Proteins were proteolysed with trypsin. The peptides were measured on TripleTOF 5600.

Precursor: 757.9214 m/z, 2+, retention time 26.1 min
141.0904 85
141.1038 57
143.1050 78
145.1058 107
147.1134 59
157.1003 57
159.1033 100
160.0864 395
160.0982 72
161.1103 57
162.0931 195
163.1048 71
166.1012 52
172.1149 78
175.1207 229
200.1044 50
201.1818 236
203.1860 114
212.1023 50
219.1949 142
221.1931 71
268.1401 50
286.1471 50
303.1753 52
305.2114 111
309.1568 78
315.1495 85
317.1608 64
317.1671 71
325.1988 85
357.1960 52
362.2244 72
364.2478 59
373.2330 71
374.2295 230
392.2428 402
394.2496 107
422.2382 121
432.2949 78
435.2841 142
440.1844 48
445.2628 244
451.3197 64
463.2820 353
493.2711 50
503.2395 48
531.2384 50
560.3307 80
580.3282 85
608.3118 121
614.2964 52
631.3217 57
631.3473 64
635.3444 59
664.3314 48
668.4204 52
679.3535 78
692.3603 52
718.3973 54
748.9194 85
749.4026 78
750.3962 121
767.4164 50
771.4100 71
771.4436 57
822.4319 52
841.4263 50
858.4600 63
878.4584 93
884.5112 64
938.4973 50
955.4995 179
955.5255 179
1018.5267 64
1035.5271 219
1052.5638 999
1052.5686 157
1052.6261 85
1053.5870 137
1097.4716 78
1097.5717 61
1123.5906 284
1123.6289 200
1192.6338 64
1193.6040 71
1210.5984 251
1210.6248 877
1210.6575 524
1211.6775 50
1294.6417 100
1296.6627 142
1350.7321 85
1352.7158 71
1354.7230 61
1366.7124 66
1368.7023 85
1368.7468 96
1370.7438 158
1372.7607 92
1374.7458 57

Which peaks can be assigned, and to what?
175.1207 y1, 286.1471 y2-NH3, 303.1753 y2, 305.2114 tag ion, 309.1568 internal PPN, 364.2478 a1, 392.2428 b1, 422.2382 internal PPNL, 435.2841 a2, 445.2628 b2-H2O, 463.2820 b2, 560.3307 b3, 614.2964 y5-NH3, 631.3217 y5, 679.3535 internal PPNLWA, 748.9194 prec-H2O++, 749.4026 prec-NH3++, 771.4436 b5, 841.4263 y7-NH3, 858.4600 y7, 884.5112 b6, 938.4973 y8-NH3, 955.4995 y8, 1035.5271 y9-NH3, 1052.5638 y9, 1052.5686 b7-H2O, 1053.5870 b7-NH3, 1123.5906 y10, 1123.6289 b8-H2O

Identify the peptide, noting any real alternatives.
[+304.2054]-SAPPNLWAAQR
Conf.: confident